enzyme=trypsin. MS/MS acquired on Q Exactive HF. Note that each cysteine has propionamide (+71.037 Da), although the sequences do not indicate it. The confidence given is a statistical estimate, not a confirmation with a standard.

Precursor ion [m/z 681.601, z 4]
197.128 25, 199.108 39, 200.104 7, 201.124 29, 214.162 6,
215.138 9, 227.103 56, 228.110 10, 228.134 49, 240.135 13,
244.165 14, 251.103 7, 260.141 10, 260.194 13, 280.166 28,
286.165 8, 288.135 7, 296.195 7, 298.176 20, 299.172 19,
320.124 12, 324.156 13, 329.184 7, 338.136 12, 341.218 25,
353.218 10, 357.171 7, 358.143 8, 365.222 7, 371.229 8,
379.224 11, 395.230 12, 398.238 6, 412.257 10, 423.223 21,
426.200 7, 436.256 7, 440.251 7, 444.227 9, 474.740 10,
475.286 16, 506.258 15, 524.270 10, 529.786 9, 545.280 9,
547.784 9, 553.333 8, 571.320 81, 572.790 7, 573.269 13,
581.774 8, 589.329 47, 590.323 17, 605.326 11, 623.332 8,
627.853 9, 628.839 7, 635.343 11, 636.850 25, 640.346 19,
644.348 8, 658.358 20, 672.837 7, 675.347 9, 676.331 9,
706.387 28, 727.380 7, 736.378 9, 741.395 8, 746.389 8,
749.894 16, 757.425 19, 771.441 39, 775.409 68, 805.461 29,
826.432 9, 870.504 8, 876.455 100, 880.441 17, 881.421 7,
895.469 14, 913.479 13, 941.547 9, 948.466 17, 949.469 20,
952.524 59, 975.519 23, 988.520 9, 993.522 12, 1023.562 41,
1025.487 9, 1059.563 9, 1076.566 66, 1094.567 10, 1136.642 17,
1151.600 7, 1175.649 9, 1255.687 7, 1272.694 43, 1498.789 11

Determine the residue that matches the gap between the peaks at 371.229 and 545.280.
Subtraction gives 174.051, which matches the residue mass of cysteine (C) with propionamide (174.046).

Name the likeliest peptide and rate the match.
1) VTLGCLVSSYMPEPVTVTWNSGALK	confident, 99%

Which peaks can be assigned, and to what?
PV internal at 197.128, PE-CO internal at 199.108, b2 at 201.124, TL internal at 215.138, PE internal at 227.103, SY internal at 251.103, CL-CO internal at 260.141, y2 at 260.194, PVT-H2O internal at 280.166, y6-H2O^2 at 286.165, CL internal at 288.135, b3-H2O at 296.195, PVT internal at 298.176, SSY-H2O internal at 320.124, PEP internal at 324.156, SGAL internal at 329.184, SSY internal at 338.136, b4-H2O at 353.218, MPE internal at 358.143, b4 at 371.229, PEPV internal at 423.223, GCLV internal at 444.227, y5 at 475.286, PEPVT internal at 524.270, y10-H2O^2 at 529.786, b5 at 545.280, y6-H2O at 571.320, y6 at 589.329, y12^2 at 636.850, b6-H2O at 640.346, b6 at 658.358, y14^2 at 749.894, b7 at 757.425, y7 at 775.409, y8 at 876.455, b9-H2O at 913.479, y9 at 975.519, y10 at 1076.566, y11 at 1175.649, y12 at 1272.694, y14 at 1498.789

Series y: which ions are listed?
y2, y5, y6, y7, y8, y9, y10, y11, y12 and y14.

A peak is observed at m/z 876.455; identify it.
m/z 876.455 = y8; the last 8 residues (TWNSGALK), charge 1+.

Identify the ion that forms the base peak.
The peak at m/z 876.455 is y8: the last 8 residues (TWNSGALK), charge 1+.